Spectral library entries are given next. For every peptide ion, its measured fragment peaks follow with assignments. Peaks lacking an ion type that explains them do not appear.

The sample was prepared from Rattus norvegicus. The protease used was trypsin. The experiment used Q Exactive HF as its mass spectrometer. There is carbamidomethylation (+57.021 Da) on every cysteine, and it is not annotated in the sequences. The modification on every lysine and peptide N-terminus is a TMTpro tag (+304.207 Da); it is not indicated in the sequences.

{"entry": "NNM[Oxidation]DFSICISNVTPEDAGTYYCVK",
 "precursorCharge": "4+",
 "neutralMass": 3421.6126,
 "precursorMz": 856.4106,
 "productMz": [120.081,136.076,201.123,202.082,227.103,246.127,274.121,305.214,324.101,342.129,361.154,413.167,451.320,533.300,550.389,571.235,680.335,710.419,731.365,778.335,795.362,873.482,914.436,942.430,965.464,1011.452,1029.464,1036.548,1078.550,1124.535,1137.594,1142.547,1194.617,1302.577,1415.660,1606.775,1707.823,1715.804,1799.826,1816.852],
 "I": [29,59,6,7,7,9,9,8,6,20,7,9,100,8,60,7,17,78,14,10,64,55,7,42,9,49,59,24,10,25,7,52,11,24,9,24,9,25,7,7],
 "ann": ["F immonium","Y immonium","SI internal","SN internal","PE internal","IC-CO internal","IC internal","tag ion","YC internal","PED internal","SIC internal","PEDA internal","y1","b2","y2","PEDAGT internal","b3","y3","b4-CH4SO","b4-NH3","b4","y4","a5","b5","b6-CH4SO","b6-H2O","b6","y5","b7-CH4SO","b7-H2O","y6","b7","y7","b8","b9","y11","y12","b12","b13-NH3","b13"]}
Certainty: 99%